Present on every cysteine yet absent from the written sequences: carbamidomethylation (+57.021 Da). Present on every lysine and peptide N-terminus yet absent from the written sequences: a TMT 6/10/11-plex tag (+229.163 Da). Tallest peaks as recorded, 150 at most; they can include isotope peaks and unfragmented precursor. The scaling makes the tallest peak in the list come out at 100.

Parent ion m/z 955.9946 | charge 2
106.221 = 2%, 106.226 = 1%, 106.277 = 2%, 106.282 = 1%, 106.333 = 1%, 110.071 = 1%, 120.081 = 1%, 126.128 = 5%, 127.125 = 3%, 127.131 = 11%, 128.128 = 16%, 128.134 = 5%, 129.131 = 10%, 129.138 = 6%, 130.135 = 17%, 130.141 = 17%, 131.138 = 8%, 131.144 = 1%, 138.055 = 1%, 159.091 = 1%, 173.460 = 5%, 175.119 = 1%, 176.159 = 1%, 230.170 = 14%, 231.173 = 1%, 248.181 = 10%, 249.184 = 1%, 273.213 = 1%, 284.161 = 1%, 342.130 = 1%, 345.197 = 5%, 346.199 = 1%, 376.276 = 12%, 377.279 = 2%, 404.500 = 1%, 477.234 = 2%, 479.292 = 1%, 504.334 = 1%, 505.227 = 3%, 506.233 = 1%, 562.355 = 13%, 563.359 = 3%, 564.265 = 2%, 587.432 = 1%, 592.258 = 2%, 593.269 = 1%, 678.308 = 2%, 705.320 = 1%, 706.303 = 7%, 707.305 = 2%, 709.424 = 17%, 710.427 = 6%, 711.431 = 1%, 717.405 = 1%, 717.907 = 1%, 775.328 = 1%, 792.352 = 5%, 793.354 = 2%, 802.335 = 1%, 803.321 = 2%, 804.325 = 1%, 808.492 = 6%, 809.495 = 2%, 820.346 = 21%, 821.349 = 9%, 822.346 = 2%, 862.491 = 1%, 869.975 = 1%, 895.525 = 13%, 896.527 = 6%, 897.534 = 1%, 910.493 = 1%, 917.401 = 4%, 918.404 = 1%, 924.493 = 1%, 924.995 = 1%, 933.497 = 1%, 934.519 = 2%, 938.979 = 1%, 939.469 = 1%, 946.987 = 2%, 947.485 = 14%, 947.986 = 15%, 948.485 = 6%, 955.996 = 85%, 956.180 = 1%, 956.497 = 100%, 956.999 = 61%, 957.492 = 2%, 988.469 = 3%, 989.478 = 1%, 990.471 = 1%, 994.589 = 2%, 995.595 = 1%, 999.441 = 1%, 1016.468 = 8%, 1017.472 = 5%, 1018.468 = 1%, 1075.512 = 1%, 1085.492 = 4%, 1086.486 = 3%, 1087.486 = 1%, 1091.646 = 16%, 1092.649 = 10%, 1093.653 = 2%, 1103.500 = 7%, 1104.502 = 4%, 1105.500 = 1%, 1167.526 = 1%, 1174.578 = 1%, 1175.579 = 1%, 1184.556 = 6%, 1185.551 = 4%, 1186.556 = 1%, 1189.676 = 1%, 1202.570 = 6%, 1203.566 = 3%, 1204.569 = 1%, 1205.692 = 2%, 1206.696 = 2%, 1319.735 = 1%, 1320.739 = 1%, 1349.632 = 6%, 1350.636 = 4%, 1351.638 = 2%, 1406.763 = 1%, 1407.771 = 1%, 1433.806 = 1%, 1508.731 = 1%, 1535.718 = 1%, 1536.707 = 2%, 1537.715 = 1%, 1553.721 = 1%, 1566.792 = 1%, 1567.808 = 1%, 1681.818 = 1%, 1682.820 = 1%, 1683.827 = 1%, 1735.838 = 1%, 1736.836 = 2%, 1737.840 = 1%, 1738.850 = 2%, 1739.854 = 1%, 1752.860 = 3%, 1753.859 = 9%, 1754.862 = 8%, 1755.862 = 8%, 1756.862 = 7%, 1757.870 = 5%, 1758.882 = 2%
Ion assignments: imm. F = 120.081, reporter = 126.128, reporter = 127.125, reporter = 127.131, reporter = 128.128, reporter = 128.134, reporter = 129.131, reporter = 129.138, reporter = 130.135, reporter = 130.141, reporter = 131.138, reporter = 131.144, imm. W = 159.091, whole tag = 230.170, whole tag M+1 = 231.173, internal-PVS = 284.161, b1 = 345.197, b1 M+1 = 346.199, y1 = 376.276, y1 M+1 = 377.279, a2 = 477.234, b2 = 505.227, b2 M+1 = 506.233, y2 = 562.355, y2 M+1 = 563.359, a3 = 564.265, b3 = 592.258, a4 = 678.308, b4 = 706.303, b4 M+1 = 707.305, y3 = 709.424, y3 M+1 = 710.427, y3 M+2 = 711.431, a5 = 792.352, a5 M+1 = 793.354, b5-H2O = 802.335, b5-NH3 = 803.321, b5-NH3 M+1 = 804.325, y4 = 808.492, y4 M+1 = 809.495, b5 = 820.346, b5 M+1 = 821.349, b5 M+2 = 822.346, y5 = 895.525, y5 M+1 = 896.527, y5 M+2 = 897.534, b6 = 917.401, b6 M+1 = 918.404, parent-H2O^2 = 946.987, parent-NH3^2 = 947.485, parent-NH3^2 M+1 = 947.986, parent-NH3^2 M+2 = 948.485, parent^2 = 955.996, parent^2 M+1 = 956.497, parent^2 M+2 = 956.999, parent^2 M+3 = 957.492, a7 = 988.469, a7 M+1 = 989.478, y6 = 994.589, y6 M+1 = 995.595, b7-NH3 = 999.441, b7 = 1016.468, b7 M+1 = 1017.472, b7 M+2 = 1018.468, b8-H2O = 1085.492, y7 = 1091.646, y7 M+1 = 1092.649, y7 M+2 = 1093.653, b8 = 1103.500, b8 M+1 = 1104.502, b8 M+2 = 1105.500, a9 = 1174.578, a9 M+1 = 1175.579, b9-H2O = 1184.556, b9-H2O M+1 = 1185.551, b9-H2O M+2 = 1186.556, b9 = 1202.570, b9 M+1 = 1203.566, b9 M+2 = 1204.569, y8 = 1205.692, y8 M+1 = 1206.696, y9 = 1319.735, y9 M+1 = 1320.739, b10 = 1349.632, b10 M+1 = 1350.636, b10 M+2 = 1351.638, y10 = 1406.763, y10 M+1 = 1407.771, b11 = 1535.718, y11 = 1566.792, y11 M+1 = 1567.808
Proposed peptides:
1) DCSNNPVSVFWK (almost certain)
Mods: only the fixed ones; Molecular formula: C80[13C]8H133N19[15N]2O24S; Matched intensity: 86%; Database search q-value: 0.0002; Protein: ADP-ribosyl cyclase/cyclic ADP-ribose hydrolase 1 (CD38, P28907); Taxon: Homo sapiens; Measured neutral mass: 1909.975 Da; Residues the ladder does not order: none

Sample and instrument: Origin (species): Homo sapiens. Experimental condition: material: sperm from semen; clinical group: normal. Protease used: trypsin. Measured on Orbitrap Fusion (HCD).